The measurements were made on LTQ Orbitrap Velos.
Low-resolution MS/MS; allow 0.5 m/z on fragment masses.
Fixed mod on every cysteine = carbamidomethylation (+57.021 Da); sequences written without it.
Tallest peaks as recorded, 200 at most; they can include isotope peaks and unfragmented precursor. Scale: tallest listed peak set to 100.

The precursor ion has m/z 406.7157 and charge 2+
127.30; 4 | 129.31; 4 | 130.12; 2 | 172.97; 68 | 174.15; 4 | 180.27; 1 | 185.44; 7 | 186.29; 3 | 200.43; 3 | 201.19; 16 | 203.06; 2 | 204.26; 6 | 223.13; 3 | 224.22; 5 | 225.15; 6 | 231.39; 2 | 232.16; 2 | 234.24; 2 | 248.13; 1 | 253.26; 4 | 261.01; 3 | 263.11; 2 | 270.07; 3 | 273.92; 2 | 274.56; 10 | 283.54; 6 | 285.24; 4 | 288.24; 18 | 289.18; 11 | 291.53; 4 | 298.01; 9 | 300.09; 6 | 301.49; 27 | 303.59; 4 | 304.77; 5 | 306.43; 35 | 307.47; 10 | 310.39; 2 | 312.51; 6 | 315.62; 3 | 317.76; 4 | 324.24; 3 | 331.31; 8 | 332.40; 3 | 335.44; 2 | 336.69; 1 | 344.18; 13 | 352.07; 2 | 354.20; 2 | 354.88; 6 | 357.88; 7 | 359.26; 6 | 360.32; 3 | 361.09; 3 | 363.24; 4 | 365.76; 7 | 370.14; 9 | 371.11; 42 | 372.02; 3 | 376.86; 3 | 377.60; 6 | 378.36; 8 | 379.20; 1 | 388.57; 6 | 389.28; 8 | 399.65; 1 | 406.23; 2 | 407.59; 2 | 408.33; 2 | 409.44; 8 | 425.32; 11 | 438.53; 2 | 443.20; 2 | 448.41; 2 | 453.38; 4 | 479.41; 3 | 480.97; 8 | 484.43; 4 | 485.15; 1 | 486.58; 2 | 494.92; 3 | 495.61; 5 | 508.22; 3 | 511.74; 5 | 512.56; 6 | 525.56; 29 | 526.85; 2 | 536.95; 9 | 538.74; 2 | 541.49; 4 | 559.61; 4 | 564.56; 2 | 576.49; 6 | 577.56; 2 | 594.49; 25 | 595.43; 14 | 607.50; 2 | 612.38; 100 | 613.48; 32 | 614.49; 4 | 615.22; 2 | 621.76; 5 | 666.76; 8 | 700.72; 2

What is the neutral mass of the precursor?
Neutral mass = 2 × (m/z − 1.00728) = 811.417 Da.

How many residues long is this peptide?
The peptide is 7 residues long.

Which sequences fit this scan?
TVKLS[Phospho]GK - 0.95

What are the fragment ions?
204.26 (y2), 371.11 (y3), 612.38 (y5), 201.19 (b2), 425.32 (b4-NH3), 172.97 (a2), 372.02 (y3 isotope)

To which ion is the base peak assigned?
m/z 612.38 is y5: the last 5 residues (KLSGK), charge 1+.

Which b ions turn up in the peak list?
b2.

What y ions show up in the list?
y2, y3 and y5.